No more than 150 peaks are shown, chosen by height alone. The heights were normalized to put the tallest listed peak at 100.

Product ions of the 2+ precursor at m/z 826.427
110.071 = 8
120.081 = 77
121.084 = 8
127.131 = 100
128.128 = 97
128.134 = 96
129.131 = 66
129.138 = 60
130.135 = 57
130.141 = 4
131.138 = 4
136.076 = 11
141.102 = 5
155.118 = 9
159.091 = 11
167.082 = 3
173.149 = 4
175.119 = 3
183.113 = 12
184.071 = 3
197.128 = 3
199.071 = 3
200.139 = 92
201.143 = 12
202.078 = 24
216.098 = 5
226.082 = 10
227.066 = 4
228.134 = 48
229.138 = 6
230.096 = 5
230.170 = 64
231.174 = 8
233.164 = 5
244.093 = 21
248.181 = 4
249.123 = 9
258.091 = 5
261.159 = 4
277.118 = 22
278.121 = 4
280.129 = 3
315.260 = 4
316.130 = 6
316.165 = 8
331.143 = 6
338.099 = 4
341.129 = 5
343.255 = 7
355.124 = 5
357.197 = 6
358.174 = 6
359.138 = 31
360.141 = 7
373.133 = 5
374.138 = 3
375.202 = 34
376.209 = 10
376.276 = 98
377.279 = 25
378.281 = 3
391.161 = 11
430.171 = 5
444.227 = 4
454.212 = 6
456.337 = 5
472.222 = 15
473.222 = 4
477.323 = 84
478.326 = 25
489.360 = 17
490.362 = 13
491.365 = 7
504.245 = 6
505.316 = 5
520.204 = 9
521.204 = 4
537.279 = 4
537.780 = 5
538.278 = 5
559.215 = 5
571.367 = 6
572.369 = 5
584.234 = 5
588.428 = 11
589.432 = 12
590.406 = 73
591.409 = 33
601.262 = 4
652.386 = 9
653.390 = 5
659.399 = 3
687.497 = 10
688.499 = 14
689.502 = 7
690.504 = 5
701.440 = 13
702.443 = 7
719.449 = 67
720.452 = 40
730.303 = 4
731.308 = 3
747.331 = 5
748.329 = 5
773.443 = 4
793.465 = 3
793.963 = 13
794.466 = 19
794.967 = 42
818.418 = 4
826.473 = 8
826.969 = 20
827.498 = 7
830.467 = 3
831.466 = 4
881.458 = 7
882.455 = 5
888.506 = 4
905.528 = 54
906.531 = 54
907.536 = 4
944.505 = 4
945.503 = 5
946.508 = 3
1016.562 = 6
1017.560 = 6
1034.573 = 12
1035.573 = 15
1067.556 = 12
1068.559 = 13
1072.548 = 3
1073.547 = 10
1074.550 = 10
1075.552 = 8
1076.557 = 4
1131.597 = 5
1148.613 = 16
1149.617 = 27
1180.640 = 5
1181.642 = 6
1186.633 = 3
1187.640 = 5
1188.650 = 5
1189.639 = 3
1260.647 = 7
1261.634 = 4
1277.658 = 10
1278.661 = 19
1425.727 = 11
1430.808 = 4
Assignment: NLFENEWELTK(+229.16)
ID confidence: very high
Modifications: a TMT 6/10/11-plex tag on K11
Theoretical neutral mass: 1650.8456 Da
Backbone bonds with an ion: 9 of 10
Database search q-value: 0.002
Residues the ladder does not order: N1-L2
Ions assigned:
m/z 120.081: immonium F
m/z 121.084: immonium F M+1
m/z 127.131: tag reporter
m/z 128.128: tag reporter
m/z 128.134: tag reporter
m/z 129.131: tag reporter
m/z 129.138: tag reporter
m/z 130.135: tag reporter
m/z 130.141: tag reporter
m/z 131.138: tag reporter
m/z 159.091: immonium W
m/z 200.139: a2
m/z 201.143: a2 M+1
m/z 216.098: EN-CO internal
m/z 226.082: EN-H2O internal
m/z 228.134: b2
m/z 229.138: b2 M+1
m/z 230.170: cleaved tag
m/z 231.174: cleaved tag M+1
m/z 233.164: LF-CO internal
m/z 244.093: EN internal
m/z 249.123: FE-CO internal
m/z 261.159: LF internal
m/z 277.118: FE internal
m/z 278.121: FE internal M+1
m/z 316.130: EW internal
m/z 355.124: ENE-H2O internal
m/z 358.174: b3-NH3
m/z 373.133: ENE internal
m/z 375.202: b3
m/z 376.209: b3 M+1
m/z 376.276: y1
m/z 377.279: y1 M+1
m/z 378.281: y1 M+2
m/z 391.161: FEN internal
m/z 430.171: NEW internal
m/z 477.323: y2
m/z 478.326: y2 M+1
m/z 504.245: b4
m/z 520.204: FENE internal
m/z 521.204: FENE internal M+1
m/z 559.215: ENEW internal
m/z 590.406: y3
m/z 591.409: y3 M+1
m/z 601.262: b5-NH3
m/z 701.440: y4-H2O
m/z 702.443: y4-H2O M+1
m/z 719.449: y4
m/z 720.452: y4 M+1
m/z 730.303: b6-NH3
m/z 731.308: b6-NH3 M+1
m/z 747.331: b6
m/z 748.329: b6 M+1
m/z 888.506: y5-NH3
m/z 905.528: y5
m/z 906.531: y5 M+1
m/z 907.536: y5 M+2
m/z 1016.562: y6-H2O
m/z 1017.560: y6-H2O M+1
m/z 1034.573: y6
m/z 1035.573: y6 M+1
m/z 1131.597: y7-NH3
m/z 1148.613: y7
m/z 1277.658: y8

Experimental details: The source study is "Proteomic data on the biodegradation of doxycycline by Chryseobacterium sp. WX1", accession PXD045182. This sample is of Chryseobacterium sp. P567 origin. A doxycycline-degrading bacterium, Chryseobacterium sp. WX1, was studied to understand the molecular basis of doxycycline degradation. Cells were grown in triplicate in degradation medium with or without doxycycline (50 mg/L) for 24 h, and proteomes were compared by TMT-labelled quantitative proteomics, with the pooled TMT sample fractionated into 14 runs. Recorded for this sample: strain: WX1; material: cells; time: 24 h; medium: doxycycline degradation medium. The protein sample was treated with trypsin for digestion. Recorded with HCD fragmentation (instrument: Orbitrap Exploris 480).